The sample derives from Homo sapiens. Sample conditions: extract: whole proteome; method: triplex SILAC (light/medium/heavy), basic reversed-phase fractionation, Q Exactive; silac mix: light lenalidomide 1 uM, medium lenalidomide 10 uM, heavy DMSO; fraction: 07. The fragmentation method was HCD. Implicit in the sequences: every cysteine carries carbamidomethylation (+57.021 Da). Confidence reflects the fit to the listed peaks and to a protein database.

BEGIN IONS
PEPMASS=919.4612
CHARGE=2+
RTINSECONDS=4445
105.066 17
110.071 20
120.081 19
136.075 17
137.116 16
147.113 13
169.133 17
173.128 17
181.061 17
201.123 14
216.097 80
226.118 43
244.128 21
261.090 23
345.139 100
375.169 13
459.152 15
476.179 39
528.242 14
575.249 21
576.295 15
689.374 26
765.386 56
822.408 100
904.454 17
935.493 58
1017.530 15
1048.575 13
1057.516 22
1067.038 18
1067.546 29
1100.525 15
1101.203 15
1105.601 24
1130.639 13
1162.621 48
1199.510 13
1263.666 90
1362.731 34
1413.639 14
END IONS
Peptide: SQEMVTGGILGPGNHLLD, confident, 99%
PTMs: none | Molecular formula: C78H128N22O27S | Precursor error: +2.1 ppm | Explained intensity: 64% | Species: Homo sapiens | Precursor neutral mass: 1836.908 Da
Ions assigned: 765.386 (y7), 822.408 (y8), 935.493 (y9), 1048.575 (y10), 1105.601 (y11), 1162.621 (y12), 1263.666 (y13), 1362.731 (y14), 216.097 (b2), 345.139 (b3), 476.179 (b4), 575.249 (b5), 459.152 (b4-NH3), 173.128 (internal-VT-CO), 201.123 (internal-VT), 261.090 (internal-EM), 110.071 (imm. H)